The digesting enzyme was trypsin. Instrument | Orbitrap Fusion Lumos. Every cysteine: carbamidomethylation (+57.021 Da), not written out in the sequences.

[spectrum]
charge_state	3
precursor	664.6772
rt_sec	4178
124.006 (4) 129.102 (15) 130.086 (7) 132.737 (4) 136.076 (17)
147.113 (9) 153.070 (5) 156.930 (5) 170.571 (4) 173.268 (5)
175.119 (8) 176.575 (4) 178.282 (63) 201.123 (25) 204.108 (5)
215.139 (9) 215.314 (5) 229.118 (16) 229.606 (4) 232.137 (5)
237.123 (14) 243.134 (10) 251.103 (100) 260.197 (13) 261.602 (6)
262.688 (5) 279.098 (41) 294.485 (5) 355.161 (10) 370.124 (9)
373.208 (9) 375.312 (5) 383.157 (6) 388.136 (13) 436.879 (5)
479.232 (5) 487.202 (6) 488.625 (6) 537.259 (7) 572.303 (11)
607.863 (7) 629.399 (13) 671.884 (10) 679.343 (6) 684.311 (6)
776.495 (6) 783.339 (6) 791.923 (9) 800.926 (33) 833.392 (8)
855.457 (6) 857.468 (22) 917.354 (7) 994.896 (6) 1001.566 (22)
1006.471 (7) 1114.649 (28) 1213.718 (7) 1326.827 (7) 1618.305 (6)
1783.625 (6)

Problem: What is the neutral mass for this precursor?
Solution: In daltons, 1991.010, from (m/z − 1.00728) × 3.

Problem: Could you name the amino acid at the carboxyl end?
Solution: Lysine [K].

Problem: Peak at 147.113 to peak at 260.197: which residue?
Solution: Difference 113.084, in line with leucine or isoleucine (L/I) (residue mass 113.084).

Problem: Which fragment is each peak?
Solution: y(1) at 147.113 | y(2) at 260.197 | y(6) at 629.399 | y(9) at 1001.566 | y(10) at 1114.649 | y(11) at 1213.718 | y(12)(2+) at 671.884 | y(14)(2+) at 800.926 | y(15)(2+) at 857.468 | b(2) at 279.098 | y(1)-H2O at 129.102 | y(1)-NH3 at 130.086 | y(14)-H2O(2+) at 791.923 | a(2) at 251.103 | internal-EV-CO at 201.123 | internal-IE-CO at 215.139 | internal-EV at 229.118 | internal-IE at 243.134 | internal-EEE-H2O at 370.124 | internal-EEE at 388.136 | internal-EEEV at 487.202 | immonium Y at 136.076

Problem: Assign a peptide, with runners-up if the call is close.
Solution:
- DYIEEEVIDEKGNVVLK (0.99)

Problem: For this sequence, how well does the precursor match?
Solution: theoretical_mz=664.6772; error=-0.1 ppm.

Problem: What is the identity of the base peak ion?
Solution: The ion at m/z 251.103 is a(2), corresponding to the first 2 residues (DY), charge 1+, minus CO.